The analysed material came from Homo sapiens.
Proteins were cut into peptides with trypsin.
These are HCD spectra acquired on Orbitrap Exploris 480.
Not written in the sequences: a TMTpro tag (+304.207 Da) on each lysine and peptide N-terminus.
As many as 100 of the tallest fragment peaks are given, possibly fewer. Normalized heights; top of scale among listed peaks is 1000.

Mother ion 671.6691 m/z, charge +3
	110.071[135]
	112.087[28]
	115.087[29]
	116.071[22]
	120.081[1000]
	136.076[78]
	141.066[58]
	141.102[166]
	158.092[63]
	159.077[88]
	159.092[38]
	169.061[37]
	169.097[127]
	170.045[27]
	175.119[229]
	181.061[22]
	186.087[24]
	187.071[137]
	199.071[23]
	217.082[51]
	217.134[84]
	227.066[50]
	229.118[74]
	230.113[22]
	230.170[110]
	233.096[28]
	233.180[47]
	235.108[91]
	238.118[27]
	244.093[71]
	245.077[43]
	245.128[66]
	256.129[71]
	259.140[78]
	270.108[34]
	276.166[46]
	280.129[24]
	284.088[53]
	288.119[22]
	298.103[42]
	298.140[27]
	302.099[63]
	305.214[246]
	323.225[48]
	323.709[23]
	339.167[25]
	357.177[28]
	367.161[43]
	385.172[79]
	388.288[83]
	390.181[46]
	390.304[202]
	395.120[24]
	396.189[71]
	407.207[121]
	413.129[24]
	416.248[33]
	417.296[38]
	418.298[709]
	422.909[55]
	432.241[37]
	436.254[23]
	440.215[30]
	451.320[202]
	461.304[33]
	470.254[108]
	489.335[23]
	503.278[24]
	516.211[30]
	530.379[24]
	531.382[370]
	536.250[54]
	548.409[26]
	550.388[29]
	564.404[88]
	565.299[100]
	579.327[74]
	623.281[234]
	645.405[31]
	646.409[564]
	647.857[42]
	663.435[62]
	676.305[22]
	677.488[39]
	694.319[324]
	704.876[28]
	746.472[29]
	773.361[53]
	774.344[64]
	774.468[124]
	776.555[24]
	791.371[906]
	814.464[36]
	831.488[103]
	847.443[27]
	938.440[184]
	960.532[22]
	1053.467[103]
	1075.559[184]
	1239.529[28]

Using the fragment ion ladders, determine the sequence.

Taking the precursor at m/z 671.6691 with its charge of 3+, we get a neutral mass of 2011.985 Da.

Reading the y ions from the C-terminus, with water plus a proton (19.018) as the start:
y1 175.119: +156.101 = R
y2 276.166: +101.047 = T
y3 407.207: +131.041 = M
y4 536.250: +129.043 = E
y5 623.281: +87.031 = S
y6 694.319: +71.038 = A
y7 791.371: +97.052 = P
y8 938.440: +147.069 = F
y9 1053.467: +115.027 = D
y? 1239.529: +186.062 = possibly W, or A + D, or E + G (order not shown)
The gap from the last y ion to the whole peptide (MH+) is 773.46, which corresponds to a gap of unknown composition

b ladder, starting at 1.007 for a proton, read from the N-terminus:
b1 418.298: +417.291 = L/I with the terminal +304.21
b2 531.382: +113.084 = L/I
b3 646.409: +115.027 = D
b4 774.468: +128.059 = Q
b5 831.488: +57.020 = G
b6 960.532: +129.044 = E
b7 1075.559: +115.027 = D

The matching peptide is ILDQGEDFPASEMTR; 2011.985 Da is its calculated mass. The steps do not tell L from I, so the letters chosen there are not shown by the ladders.

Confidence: confident, 99%
Identified fragments:
112.087 → R-17 immonium
120.081 → F immonium
141.066 → internal AS-18
141.102 → internal PA-28
158.092 → y1-17
159.077 → internal AS
169.061 → internal GE-18
169.097 → internal PA
175.119 → y1
186.087 → internal QG
187.071 → internal GE
199.071 → internal SE-18
217.082 → internal SE
217.134 → internal FP-28
227.066 → internal ED-18
229.118 → internal LD
233.096 → internal MT
238.118 → internal PAS-18
244.093 → internal DQ
245.077 → internal ED
245.128 → internal FP
256.129 → internal PAS
259.140 → y2-17
270.108 → internal ASE-18
276.166 → y2
284.088 → internal GED-18
288.119 → internal ASE
302.099 → internal GED
305.214 → tag ion
357.177 → internal LDQ
385.172 → internal PASE
390.181 → y3-17
390.304 → a1
396.189 → y7^2+
407.207 → y3
418.298 → b1
516.211 → internal PASEM
531.382 → b2
536.250 → y4
623.281 → y5
646.409 → b3
676.305 → y6-18
694.319 → y6
746.472 → a4
773.361 → y7-18
774.344 → y7-17
774.468 → b4
791.371 → y7
814.464 → b5-17
831.488 → b5
938.440 → y8
960.532 → b6
1053.467 → y9
1075.559 → b7
1239.529 → y11